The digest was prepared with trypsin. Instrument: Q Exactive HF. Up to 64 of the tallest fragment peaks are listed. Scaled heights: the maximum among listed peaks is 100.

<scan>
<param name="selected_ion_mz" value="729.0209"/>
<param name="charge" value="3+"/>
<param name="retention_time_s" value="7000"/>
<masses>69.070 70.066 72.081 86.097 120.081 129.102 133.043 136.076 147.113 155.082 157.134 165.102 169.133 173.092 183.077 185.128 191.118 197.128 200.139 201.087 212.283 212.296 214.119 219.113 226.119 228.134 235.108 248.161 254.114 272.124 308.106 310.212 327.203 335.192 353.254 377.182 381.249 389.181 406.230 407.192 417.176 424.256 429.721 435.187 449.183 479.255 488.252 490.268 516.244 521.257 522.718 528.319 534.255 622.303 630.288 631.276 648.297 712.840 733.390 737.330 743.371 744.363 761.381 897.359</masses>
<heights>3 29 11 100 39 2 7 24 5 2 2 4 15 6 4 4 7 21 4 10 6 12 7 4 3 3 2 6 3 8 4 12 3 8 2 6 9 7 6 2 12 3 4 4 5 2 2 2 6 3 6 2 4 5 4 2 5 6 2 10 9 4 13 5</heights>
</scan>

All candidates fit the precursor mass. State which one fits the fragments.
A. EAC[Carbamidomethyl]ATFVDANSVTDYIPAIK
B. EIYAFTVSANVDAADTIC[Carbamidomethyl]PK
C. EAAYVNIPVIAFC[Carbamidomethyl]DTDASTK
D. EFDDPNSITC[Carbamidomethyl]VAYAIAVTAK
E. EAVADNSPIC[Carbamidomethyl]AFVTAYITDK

EAAYVNIPVIAFC[Carbamidomethyl]DTDASTK, choice C. Matching the b and y ions to the spectrum gives 2 for A, 1 for B, 17 for C, 1 for D and 2 for E.

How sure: high, 99%
Labelled peaks: immonium L/I (86.10) | immonium F (120.08) | immonium P (70.07) | immonium Y (136.08) | internal PV (197.13) | internal PV-28 (169.13) | b(7) (761.38) | internal IPV (310.21) | b(4)-18 (417.18) | immonium V (72.08) | b(2) (201.09) | y(7) (737.33) | b(7)-18 (743.37) | internal PVIA (381.25) | y(3) (335.19) | b(3) (272.12) | internal AF-28 (191.12) | internal VN (214.12) | immonium C(cam) (133.04) | b(5)-18 (516.24) | y(9)^2 (522.72) | y(13)^2 (712.84) | a(2) (173.09) | y(4) (406.23) | y(2) (248.16) | internal YVN (377.18) | y(1) (147.11) | y(8) (897.36) | y(6) (622.30) | b(6) (648.30) | y(8)^2 (449.18) | b(4) (435.19) | internal IA (185.13) | internal AF (219.11) | internal NI-28 (200.14) | b(7)-17 (744.36) | b(5) (534.26) | internal FC[Carbamidomethyl] (308.11) | b(2)-18 (183.08) | b(6)-18 (630.29) | internal NI (228.13) | b(3)-18 (254.11) | internal VNIP (424.26) | internal VNI (327.20) | y(5) (521.26) | internal IA-28 (157.13) | y(1)-18 (129.10) | b(6)-17 (631.28) | internal PVIAF (528.32) | internal YVNI (490.27) | internal AY (235.11) | a(4) (407.19) | a(7) (733.39)